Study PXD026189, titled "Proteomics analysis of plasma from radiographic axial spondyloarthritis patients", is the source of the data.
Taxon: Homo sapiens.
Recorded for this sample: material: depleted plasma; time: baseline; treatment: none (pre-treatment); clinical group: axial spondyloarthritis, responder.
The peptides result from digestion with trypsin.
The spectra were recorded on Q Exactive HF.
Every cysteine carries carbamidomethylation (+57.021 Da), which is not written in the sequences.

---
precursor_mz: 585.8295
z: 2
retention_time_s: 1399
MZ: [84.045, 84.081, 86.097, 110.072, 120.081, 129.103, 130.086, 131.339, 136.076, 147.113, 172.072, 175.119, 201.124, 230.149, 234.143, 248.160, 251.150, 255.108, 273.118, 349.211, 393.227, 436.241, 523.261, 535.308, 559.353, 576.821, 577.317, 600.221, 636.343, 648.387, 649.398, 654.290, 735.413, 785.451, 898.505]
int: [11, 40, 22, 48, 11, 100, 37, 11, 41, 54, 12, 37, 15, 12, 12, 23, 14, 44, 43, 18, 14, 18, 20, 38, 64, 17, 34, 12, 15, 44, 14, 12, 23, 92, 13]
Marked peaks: 147.113 -> y(1); 248.160 -> y(2); 349.211 -> y(3); 436.241 -> y(4); 535.308 -> y(5); 648.387 -> y(6); 785.451 -> y(7); 393.227 -> y(7)^2+; 172.072 -> b(2); 273.118 -> b(3); 523.261 -> b(5); 636.343 -> b(6); 735.413 -> b(7); 129.103 -> y(1)-H2O; 130.086 -> y(1)-NH3; 230.149 -> y(2)-H2O; 255.108 -> b(3)-H2O; 576.821 -> p-H2O^2+; 577.317 -> p-NH3^2+; 251.150 -> int(LH); 84.081 -> K-NH3 immonium; 86.097 -> L/I immonium; 110.072 -> H immonium
Hits:
1. GNTLHLVSTTK: near certain
Mods: none
Chemical formula: C50H87N15O17
Bonds covered: 9 of 10
Taxon: Homo sapiens
Order taken from the database: G1-N2